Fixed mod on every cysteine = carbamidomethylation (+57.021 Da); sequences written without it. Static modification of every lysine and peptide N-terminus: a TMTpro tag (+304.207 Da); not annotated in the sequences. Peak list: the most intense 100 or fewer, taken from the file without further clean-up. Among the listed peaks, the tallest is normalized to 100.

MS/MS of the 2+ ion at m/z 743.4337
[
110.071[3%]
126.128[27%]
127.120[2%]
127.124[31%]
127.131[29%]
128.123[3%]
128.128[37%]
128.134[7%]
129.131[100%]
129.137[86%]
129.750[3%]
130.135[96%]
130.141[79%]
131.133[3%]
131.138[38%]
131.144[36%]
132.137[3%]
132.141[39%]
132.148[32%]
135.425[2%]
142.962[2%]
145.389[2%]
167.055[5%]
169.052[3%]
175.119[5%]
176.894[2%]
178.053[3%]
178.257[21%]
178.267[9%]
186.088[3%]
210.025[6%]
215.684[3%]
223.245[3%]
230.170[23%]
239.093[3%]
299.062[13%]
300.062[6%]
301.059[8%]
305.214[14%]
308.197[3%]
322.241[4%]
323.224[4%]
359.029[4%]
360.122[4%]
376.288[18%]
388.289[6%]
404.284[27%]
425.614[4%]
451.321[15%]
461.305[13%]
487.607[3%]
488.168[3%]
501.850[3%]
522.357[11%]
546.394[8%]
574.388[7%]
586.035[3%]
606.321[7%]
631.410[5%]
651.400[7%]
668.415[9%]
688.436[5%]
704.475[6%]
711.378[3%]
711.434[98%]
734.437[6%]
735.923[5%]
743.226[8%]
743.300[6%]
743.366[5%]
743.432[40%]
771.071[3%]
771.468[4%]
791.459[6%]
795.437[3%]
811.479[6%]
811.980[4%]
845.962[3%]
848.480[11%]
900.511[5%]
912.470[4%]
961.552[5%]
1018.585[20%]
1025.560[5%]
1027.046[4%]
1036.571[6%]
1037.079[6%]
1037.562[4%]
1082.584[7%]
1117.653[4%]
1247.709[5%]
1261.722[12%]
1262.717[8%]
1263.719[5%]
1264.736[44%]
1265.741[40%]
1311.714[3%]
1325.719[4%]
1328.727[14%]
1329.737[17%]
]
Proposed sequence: VGLGGM(ox)EAK (very high, 99%)
Elemental formula: C52[13C]14H114N12[15N]4O19S
Precursor error: +0.7 ppm
Explained intensity: 70%
Bonds covered: 8 of 8
Organism: Mus musculus
Precursor neutral mass: 1484.853 Da
Assignments: {"129.131": "tag reporter", "711.434": "prec-CH4SO++", "130.135": "tag reporter", "129.137": "tag reporter", "130.141": "tag reporter", "743.432": "prec++", "132.141": "tag reporter", "131.138": "tag reporter", "128.128": "tag reporter", "131.144": "tag reporter", "132.148": "tag reporter", "127.124": "tag reporter", "127.131": "tag reporter", "126.128": "tag reporter", "404.284": "b1+", "1018.585": "y8-CH4SO+", "376.288": "a1+", "451.321": "y1+", "305.214": "whole tag", "461.305": "b2+", "848.480": "y6-CH4SO+", "522.357": "y2+", "546.394": "a3+", "1082.584": "y8+", "651.400": "y3+", "128.134": "tag reporter", "574.388": "b3+", "734.437": "y4-CH4SO+", "791.459": "y5-CH4SO+", "688.436": "b5+", "631.410": "b4+", "1025.560": "y7+", "900.511": "b7-CH4SO+", "771.468": "b6-CH4SO+", "912.470": "y6+", "128.123": "tag reporter", "132.137": "tag reporter", "131.133": "tag reporter", "127.120": "tag reporter"}

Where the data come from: Origin (species): Mus musculus. Conditions of this sample: material: heart. Peptides were produced with trypsin as the protease. Fragmentation was carried out by HCD, with Orbitrap Fusion Lumos as the instrument.